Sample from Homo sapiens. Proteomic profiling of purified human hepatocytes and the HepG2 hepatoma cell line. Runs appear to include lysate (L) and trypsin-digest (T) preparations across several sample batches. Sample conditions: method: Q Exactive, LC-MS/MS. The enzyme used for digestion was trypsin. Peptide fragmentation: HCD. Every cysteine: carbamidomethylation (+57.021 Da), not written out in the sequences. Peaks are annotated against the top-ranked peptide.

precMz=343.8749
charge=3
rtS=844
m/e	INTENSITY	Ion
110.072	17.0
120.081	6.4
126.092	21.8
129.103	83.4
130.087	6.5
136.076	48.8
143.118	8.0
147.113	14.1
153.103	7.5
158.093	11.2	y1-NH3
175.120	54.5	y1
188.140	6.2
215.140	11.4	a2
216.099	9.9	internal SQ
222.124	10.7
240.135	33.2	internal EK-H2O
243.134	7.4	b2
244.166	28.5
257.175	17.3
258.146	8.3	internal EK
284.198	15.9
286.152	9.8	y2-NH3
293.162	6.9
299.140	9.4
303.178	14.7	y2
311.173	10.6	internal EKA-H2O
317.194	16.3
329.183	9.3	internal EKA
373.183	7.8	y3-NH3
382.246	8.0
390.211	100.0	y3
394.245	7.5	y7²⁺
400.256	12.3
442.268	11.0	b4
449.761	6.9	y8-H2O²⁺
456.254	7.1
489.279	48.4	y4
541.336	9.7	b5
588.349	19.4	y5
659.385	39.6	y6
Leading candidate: IEKAVVSQR
Reliability: 99%
Molecular formula: C44H80N14O14 | Theoretical neutral mass: 1028.5978 Da | Precursor mass error: +4.9 ppm | Matched intensity: 55% | Protein match: Endoplasmin (HSP90B1, P14625) | Measured neutral mass: 1028.603 Da | Order not shown by the fragments: I1-E2